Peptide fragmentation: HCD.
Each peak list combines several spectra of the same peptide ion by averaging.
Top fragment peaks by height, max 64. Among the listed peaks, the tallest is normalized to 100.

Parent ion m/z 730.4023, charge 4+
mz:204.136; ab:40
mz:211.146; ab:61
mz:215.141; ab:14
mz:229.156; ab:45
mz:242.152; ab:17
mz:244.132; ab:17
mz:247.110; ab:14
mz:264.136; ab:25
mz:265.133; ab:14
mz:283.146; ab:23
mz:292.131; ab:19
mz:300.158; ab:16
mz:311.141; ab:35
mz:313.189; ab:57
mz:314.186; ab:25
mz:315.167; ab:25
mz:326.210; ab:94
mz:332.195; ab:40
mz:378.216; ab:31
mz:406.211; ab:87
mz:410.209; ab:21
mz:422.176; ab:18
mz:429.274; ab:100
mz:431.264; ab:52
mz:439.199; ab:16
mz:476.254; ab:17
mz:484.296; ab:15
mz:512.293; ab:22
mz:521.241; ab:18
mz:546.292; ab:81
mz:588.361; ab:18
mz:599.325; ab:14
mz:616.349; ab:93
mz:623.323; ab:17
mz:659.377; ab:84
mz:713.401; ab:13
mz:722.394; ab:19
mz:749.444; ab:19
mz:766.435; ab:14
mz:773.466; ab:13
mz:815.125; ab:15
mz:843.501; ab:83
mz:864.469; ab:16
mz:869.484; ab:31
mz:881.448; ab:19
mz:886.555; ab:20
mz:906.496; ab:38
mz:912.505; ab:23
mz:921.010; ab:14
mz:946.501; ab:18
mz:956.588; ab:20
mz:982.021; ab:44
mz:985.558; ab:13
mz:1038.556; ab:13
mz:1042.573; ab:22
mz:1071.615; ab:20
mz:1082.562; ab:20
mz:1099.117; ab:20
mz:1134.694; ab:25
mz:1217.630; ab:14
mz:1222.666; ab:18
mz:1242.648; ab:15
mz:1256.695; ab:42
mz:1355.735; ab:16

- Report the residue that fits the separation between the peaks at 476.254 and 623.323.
  With a residue mass of 147.068, phenylalanine (F) matches the gap of 147.069.

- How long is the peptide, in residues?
  26 residues long.

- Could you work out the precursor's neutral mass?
  Neutral mass = 4 × (m/z − 1.00728) = 2917.580 Da.

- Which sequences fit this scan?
  1. ALQYFVIDKIDDLKGQDIIALDVQGK (confidence 0.99)

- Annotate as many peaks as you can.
  y2 at 204.136 | y3 at 332.195 | y4 at 431.264 | y5 at 546.292 | y6 at 659.377 | y8 at 843.501 | y9 at 956.588 | y10 at 1071.615 | y12 at 1256.695 | y14++ at 749.444 | y16++ at 864.469 | y17++ at 921.010 | y19++ at 1042.573 | y20++ at 1099.117 | y22+++ at 815.125 | y23+++ at 869.484 | b3 at 313.189 | b4 at 476.254 | b5 at 623.323 | b6 at 722.394 | b17++ at 982.021 | b18++ at 1038.556 | y3-H2O at 314.186 | y3-NH3 at 315.167 | y17-NH3++ at 912.505 | int LQ at 242.152 | int DK at 244.132 | int QY-CO at 264.136 | int YF-CO at 283.146 | int QY at 292.131 | int ALD at 300.158 | int YF at 311.141 | int YFV at 410.209 | int QYF at 439.199

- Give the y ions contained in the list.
  y2, y3, y4, y5, y6, y8, y9, y10, y12, y14, y16, y17, y19, y20, y22 and y23.

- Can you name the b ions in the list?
  b3, b4, b5, b6, b17 and b18.

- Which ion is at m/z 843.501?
  The peak at m/z 843.501 belongs to y8, i.e. the last 8 residues (IALDVQGK), charge 1+.